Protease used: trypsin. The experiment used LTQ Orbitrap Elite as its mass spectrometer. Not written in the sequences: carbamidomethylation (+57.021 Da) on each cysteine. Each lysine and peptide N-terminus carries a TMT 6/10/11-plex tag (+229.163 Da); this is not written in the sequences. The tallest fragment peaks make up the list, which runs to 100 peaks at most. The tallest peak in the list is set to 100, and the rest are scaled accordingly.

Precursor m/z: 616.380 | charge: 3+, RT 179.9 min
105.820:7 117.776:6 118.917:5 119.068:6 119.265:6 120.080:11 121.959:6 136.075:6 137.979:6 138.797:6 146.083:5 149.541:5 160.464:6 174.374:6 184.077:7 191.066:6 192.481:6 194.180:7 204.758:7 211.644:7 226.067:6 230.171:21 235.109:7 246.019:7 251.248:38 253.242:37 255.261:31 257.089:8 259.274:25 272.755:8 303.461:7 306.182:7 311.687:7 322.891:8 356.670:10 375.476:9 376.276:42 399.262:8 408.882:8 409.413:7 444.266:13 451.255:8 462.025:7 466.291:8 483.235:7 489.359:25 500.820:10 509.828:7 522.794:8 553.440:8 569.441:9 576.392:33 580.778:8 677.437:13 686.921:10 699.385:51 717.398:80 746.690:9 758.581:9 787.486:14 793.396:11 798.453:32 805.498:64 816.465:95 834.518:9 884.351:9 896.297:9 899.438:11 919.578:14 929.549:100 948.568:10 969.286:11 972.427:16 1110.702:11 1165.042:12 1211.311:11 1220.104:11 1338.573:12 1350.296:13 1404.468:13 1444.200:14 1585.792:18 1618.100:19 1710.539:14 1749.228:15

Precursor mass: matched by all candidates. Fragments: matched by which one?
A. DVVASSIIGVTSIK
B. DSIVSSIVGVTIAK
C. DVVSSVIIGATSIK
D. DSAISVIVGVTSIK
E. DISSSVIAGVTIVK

Choose C, DVVSSVIIGATSIK. In terms of matched b and y ions, the counts are 5 for A, 1 for B, 9 for C, 4 for D and 1 for E.

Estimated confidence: 99%
Assignments: 929.549 [b7], 816.465 [b6], 717.398 [b5], 805.498 [y6], 699.385 [b5-H2O], 376.276 [y1], 576.392 [y3], 798.453 [b6-H2O], 489.359 [y2], 230.171 [whole tag], 787.486 [y6-H2O], 444.266 [b2], 677.437 [y4]